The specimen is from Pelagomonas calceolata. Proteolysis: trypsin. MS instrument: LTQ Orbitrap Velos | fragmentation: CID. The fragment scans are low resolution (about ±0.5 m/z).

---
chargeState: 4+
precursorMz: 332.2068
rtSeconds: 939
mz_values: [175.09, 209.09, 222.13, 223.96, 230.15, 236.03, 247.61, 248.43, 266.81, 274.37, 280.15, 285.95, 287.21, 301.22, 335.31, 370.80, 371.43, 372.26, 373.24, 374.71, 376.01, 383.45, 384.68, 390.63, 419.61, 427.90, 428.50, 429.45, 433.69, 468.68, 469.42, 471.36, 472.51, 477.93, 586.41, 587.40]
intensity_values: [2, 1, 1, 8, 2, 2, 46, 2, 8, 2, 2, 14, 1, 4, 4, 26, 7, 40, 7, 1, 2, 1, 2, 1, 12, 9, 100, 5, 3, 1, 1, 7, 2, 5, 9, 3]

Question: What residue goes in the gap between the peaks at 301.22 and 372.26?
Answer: A residue mass of 71.04, that of alanine (A), matches the observed gap of 71.04.

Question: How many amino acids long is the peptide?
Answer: 8 residues in total.

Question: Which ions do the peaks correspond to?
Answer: 266.81 y2^2 | 335.31 y3^2 | 370.80 y4^2 | 247.61 y4^3 | 428.50 y5^2 | 285.95 y5^3 | 477.93 y6^2 | 301.22 b1 | 372.26 b2 | 471.36 b3 | 586.41 b4 | 373.24 b2 M+1 | 472.51 b3 M+1 | 587.40 b4 M+1

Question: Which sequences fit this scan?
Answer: (tmt)-AAVDAHK(tmt)R
Confidence in the match: 99%
Lower-ranked matches: none found

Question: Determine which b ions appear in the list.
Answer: b1, b2, b3 and b4.

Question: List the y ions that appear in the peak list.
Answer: y2, y3, y4, y5 and y6.

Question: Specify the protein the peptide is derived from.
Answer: 40S ribosomal protein S18 (PCAL00307_LOCUS14675, A0A7S4E9C7), residues 83 to 90; the same sequence is also encoded elsewhere (other genes: 2).